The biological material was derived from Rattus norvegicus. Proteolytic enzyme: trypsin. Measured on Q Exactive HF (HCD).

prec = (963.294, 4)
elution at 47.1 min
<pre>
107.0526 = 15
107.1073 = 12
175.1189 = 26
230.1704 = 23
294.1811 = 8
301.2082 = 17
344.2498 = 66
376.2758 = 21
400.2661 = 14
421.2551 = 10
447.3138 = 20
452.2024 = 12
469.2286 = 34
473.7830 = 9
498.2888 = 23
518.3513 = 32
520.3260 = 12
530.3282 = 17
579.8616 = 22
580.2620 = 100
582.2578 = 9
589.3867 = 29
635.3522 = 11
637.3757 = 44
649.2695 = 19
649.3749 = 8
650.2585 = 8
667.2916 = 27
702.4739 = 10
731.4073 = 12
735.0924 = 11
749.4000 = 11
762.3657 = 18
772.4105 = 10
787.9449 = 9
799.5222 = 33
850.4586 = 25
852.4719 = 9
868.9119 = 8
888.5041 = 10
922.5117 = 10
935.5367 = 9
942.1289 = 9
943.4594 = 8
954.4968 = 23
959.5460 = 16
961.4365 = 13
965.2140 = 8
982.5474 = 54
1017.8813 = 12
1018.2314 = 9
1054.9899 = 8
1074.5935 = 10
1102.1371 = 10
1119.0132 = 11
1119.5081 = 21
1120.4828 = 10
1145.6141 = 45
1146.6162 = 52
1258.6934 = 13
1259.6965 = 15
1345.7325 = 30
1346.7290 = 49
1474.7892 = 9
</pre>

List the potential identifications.
(+229.16)-K(+229.16)TEEIVN(+0.98)GMIEAAK(+229.16)PVYTLDC(+57.02)PLAAAK(+229.16)
Confidence: confident, 99%

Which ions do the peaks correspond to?
1346.7290 (y21²⁺), 637.3757 (b7²⁺), 799.5222 (y6), 518.3513 (y3), 589.3867 (y4), 230.1704 (cleaved tag), 579.8616 (b6²⁺), 376.2758 (y1), 447.3138 (y2), 530.3282 (b5²⁺), 959.5460 (y7), 400.2661 (y6²⁺), 1017.8813 (b21³⁺), 731.4073 (b9²⁺), 735.0924 (b14³⁺), 1074.5935 (y8), 888.5041 (b18³⁺), 1102.1371 (b14²⁺), 702.4739 (y5), 473.7830 (b4²⁺), 787.9449 (b10²⁺), 852.4719 (b11²⁺)

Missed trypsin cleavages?
Cleavage was missed after K1, for a total of 1.

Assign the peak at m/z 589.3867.
That peak, m/z 589.3867, is y4: the last 4 residues (AAAK), charge 1+.

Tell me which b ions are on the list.
b4, b5, b6, b7, b9, b10, b11, b14, b18 and b21.